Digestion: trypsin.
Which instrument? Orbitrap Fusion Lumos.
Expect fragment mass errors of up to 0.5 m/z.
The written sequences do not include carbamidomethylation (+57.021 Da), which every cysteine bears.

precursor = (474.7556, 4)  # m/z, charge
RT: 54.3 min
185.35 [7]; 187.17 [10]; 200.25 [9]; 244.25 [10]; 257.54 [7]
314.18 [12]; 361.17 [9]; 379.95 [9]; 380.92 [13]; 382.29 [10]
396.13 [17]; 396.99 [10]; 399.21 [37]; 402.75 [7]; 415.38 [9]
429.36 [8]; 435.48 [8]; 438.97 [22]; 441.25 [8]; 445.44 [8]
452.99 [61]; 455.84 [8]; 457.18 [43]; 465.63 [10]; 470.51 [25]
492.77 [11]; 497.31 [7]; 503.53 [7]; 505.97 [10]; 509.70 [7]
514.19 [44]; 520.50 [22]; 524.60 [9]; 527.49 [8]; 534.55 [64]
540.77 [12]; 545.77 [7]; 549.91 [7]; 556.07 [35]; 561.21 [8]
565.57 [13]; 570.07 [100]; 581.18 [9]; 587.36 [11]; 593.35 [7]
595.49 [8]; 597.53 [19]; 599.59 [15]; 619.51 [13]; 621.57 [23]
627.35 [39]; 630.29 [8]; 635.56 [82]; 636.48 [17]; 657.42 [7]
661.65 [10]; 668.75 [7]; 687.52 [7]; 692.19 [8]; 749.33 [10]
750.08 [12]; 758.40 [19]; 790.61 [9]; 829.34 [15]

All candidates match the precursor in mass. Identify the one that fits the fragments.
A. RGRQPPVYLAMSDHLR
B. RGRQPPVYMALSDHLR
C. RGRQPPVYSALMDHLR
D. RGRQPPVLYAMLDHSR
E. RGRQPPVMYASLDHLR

Option D, RGRQPPVLYAMLDHSR. b and y ions with a match: 17 for A, 11 for B, 8 for C, 22 for D and 9 for E.

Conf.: 99%
Peaks accounted for: 200.25: y3^2+ | 257.54: y4^2+ | 314.18: y5^2+ | 399.21: y3 | 415.38: y7^2+ | 452.99: b8^2+ | 470.51: precursor-H2O^4+ | 514.19: y4 | 534.55: b9^2+ | 570.07: b10^2+ | 595.49: b5 | 627.35: y5 | 635.56: b11^2+ | 692.19: b12^2+ | 749.33: b13^2+ | 758.40: y6 | 829.34: y7